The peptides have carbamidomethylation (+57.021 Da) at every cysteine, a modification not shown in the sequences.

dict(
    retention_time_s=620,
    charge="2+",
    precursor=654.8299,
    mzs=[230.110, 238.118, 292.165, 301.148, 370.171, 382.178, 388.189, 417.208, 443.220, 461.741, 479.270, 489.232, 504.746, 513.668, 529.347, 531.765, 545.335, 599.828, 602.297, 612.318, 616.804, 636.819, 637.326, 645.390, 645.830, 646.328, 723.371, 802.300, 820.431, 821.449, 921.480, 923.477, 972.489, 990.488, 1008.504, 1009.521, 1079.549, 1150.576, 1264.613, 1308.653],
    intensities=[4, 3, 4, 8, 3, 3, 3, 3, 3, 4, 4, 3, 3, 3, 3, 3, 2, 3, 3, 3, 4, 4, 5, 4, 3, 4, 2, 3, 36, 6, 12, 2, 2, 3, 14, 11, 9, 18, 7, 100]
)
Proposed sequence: SAAASTPQEYKR (99%)
Molecular formula: C55H89N17O20
Mass error: -1.3 ppm
Intensity explained: 72%
Cleavages seen: 6 of 11
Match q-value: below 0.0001
Organism: Caulobacter vibrioides
Measured neutral mass: 1307.645 Da
Peak labels: 723.371 y5+ | 820.431 y6+ +P | 921.480 y7+ +T | 1008.504 y8+ +S | 1079.549 y9+ +A | 1150.576 y10+ +A | 230.110 b3+ +SAA | 301.148 b4+ +A | 388.189 b5+ +S | 489.232 b6+ +T | 990.488 y8-H2O+ | 531.765 y9-NH3++ | 370.171 b5-H2O+ | 645.830 precursor-H2O++ | 646.328 precursor-NH3++ | 1308.653 precursor+

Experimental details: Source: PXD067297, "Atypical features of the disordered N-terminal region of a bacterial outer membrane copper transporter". The sample under study is from Caulobacter vibrioides NA1000. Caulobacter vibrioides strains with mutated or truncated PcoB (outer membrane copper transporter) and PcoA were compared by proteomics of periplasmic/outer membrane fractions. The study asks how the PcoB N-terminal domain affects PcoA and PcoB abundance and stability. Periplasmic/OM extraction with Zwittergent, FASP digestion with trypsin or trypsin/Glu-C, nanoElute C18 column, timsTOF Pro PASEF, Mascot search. Conditions of this sample: strain: NA1000; medium: PYE. Proteolytic enzyme: trypsin. MS used: timsTOF Pro.